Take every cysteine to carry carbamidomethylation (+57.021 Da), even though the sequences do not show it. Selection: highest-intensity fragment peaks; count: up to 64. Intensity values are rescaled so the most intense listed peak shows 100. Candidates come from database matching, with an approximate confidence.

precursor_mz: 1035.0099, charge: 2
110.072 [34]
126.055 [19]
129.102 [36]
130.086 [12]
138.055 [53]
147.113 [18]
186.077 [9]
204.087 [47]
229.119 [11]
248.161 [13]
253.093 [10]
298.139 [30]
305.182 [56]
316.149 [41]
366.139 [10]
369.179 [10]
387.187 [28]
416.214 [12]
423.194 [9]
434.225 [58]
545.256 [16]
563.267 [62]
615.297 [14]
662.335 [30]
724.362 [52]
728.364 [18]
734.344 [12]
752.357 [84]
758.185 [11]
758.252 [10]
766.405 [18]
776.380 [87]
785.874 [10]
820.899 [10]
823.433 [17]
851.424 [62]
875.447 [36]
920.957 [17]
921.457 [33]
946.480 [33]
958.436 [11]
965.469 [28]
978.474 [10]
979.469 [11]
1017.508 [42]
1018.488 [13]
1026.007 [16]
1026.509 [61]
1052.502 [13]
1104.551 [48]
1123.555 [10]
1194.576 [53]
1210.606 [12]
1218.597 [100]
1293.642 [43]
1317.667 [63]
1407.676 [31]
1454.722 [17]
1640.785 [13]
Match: IDSIADHVNSAAVNVEEGTK [almost certain]
Error: -1.0 ppm; Backbone bonds with an ion: 18 of 19; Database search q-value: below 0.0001; Protein match: Syntaxin-17 (STX17, P56962); Residues: 200-219; Organism: Homo sapiens; Residues the ladder does not order: A5-D6
Peak annotations: y(1) +K 147.113, y(2) +T 248.161, y(3) +G 305.182, y(4) +E 434.225, y(5) +E 563.267, y(6) +V 662.335, y(7) +N 776.380, y(8) +V 875.447, y(9) +A 946.480, y(11) +SA 1104.551, y(12) +N 1218.597, y(13) +V 1317.667, y(14) +H 1454.722, y(16) +AD 1640.785, y(16)++ 820.899, y(18)++ +SI 920.957, y(19)++ +D 978.474, b(2) +ID 229.119, b(3) +S 316.149, b(6) +IAD 615.297, b(7) +H 752.357, b(8) +V 851.424, b(9) +N 965.469, b(10) +S 1052.502, b(12) +AA 1194.576, b(13) +V 1293.642, b(14) +N 1407.676, y(1)-H2O 129.102, y(1)-NH3 130.086, y(4)-H2O 416.214, y(5)-H2O 545.256, b(3)-H2O 298.139, b(7)-H2O 734.344, a(7) 724.362, a(8) 823.433, parent-H2O++ 1026.007, internal DH 253.093, internal DSIA 387.187, immonium H 110.072, y(18)++ M+1 921.457

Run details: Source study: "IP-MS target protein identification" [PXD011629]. Proteolysis: trypsin. Spectra were acquired by HCD fragmentation.